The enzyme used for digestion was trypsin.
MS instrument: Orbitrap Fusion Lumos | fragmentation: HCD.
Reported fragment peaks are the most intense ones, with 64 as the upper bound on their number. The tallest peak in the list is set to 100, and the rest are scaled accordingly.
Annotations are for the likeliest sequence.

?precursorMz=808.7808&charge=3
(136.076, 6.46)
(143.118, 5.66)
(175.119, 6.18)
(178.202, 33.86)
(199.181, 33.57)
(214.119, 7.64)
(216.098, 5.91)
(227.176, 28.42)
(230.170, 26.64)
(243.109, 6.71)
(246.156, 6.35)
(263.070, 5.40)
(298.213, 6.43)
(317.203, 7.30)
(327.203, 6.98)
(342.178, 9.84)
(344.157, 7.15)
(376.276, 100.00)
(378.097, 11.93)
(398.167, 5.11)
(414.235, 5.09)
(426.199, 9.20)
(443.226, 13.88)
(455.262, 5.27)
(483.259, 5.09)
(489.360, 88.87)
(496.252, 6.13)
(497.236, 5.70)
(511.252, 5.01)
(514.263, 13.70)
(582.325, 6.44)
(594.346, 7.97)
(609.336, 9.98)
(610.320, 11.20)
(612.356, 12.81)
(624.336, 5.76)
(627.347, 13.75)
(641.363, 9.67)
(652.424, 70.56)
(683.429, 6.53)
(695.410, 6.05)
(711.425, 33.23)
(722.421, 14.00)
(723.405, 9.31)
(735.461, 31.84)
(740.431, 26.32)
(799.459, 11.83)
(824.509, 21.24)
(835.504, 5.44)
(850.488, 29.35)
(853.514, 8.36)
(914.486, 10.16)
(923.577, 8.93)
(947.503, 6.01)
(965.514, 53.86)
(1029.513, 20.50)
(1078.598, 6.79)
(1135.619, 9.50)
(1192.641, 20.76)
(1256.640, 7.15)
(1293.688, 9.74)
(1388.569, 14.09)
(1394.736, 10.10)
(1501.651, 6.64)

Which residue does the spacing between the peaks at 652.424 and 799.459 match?
Gap of 147.035 observed, consistent with residue mass 147.035 for methionine (M) with oxidation.

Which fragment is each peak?
376.276 = y1 +K(+229.16); 489.360 = y2 +L; 652.424 = y3 +Y; 799.459 = y4 +M(+15.99); 914.486 = y5 +D; 1029.513 = y6 +D; 1256.640 = y9 +GGI; 227.176 = b2 +IL; 298.213 = b3 +A; 641.363 = b7; 740.431 = b8 +V; 853.514 = b9 +I; 735.461 = y4-CH4SO; 850.488 = y5-CH4SO; 965.514 = y6-CH4SO; 1078.598 = y7-CH4SO; 1135.619 = y8-CH4SO; 1192.641 = y9-CH4SO; 1293.688 = y10-CH4SO; 1394.736 = y11-CH4SO; 624.336 = b7-NH3; 722.421 = b8-H2O; 723.405 = b8-NH3; 835.504 = b9-H2O; 199.181 = a2; 214.119 = internal NV; 216.098 = internal TGG; 243.109 = internal GAN; 263.070 = internal DM(+15.99); 327.203 = internal NVI; 342.178 = internal GANV; 344.157 = internal TGAN; 378.097 = internal DDM(+15.99); 136.076 = Y immonium; 230.170 = intact tag

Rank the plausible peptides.
ILATGANVILTTGGIDDM(+15.99)YLK(+229.16), 0.99

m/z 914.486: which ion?
The signal at m/z 914.486 is annotated y5: the last 5 residues (DMYLK), charge 1+.

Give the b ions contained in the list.
b2, b3, b7, b8 and b9.

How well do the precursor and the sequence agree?
+0.9 ppm, based on a calculated m/z of 808.7801.